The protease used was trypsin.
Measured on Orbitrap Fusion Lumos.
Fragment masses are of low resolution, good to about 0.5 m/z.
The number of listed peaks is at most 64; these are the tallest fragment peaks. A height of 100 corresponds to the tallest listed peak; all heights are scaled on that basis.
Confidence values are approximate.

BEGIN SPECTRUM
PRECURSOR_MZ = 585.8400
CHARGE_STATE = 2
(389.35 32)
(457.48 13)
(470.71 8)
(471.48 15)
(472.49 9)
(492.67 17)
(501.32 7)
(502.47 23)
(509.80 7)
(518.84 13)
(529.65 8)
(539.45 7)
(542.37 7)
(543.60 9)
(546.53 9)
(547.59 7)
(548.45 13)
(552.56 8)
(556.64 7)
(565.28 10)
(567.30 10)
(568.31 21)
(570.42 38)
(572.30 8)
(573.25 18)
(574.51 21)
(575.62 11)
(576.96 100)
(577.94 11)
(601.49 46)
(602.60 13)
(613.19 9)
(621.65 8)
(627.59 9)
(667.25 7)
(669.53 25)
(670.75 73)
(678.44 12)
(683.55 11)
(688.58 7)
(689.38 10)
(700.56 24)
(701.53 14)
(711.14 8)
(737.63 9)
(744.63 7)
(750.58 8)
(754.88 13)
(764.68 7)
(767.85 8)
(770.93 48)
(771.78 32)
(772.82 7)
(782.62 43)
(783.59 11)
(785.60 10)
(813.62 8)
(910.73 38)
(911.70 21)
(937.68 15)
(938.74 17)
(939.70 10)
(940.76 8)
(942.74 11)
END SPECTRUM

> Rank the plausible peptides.
LDELVVLNQK (confident, 99%)

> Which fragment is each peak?
y3 at 389.35; y4 at 502.47; y5 at 601.49; y6 at 700.56; y7 at 813.62; y8 at 942.74; y9++ at 529.65; b4 at 471.48; b5 at 570.42; b6 at 669.53; b7 at 782.62; y6-NH3 at 683.55; b7-H2O at 764.68; a5 at 542.37; parent-H2O++ at 576.96; y5 13C at 602.60; y6 13C at 701.53; b7 13C at 783.59

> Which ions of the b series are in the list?
b4, b5, b6 and b7.